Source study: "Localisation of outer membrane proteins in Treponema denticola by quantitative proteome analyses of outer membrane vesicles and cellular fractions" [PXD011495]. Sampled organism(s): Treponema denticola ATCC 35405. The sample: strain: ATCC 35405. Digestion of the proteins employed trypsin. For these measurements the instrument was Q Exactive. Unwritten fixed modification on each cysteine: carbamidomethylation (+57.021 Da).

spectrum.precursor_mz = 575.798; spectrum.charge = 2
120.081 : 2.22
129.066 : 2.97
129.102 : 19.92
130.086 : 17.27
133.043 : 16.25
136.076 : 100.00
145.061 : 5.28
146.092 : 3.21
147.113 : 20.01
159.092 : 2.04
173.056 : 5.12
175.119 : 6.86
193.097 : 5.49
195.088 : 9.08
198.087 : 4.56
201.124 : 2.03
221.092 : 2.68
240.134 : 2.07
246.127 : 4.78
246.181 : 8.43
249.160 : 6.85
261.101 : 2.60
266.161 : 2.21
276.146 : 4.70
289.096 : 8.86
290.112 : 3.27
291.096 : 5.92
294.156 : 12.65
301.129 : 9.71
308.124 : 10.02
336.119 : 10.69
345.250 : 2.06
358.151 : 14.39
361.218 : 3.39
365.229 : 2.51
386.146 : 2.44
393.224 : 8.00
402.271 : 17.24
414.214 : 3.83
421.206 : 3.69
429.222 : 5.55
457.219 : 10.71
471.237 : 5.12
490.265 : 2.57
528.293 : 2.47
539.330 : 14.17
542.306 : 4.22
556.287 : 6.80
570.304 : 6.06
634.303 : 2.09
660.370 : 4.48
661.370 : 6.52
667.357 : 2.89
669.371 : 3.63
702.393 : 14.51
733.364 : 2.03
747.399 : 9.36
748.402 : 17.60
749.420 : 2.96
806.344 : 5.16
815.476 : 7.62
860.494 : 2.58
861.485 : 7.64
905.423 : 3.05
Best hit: N(deam)GYLYHGVVK
Assignment confidence: very strong
Next best: none in contention
PTMs: deamidation on N1
Molecular formula: C54H79N13O15
Monoisotopic mass: 1149.5819 Da
Cleavages seen: 8 of 9
Organism: Treponema denticola
Fragment assignments:
ion	m/z
y1-H2O	129.102
y1-NH3	130.086
imm Y	136.076
a2	145.061
y1	147.113
b2	173.056
int. GY-CO	193.097
int. HG	195.088
int. GY	221.092
y2	246.181
int. HGV	294.156
int. YH	301.129
a3	308.124
b3	336.119
y3	345.250
int. YHG	358.151
int. HGVV	393.224
y4	402.271
int. LYH	414.214
int. YHGV	457.219
int. LYHG	471.237
y5	539.330
y6	702.393
b7	806.344
y7	815.476
b8	905.423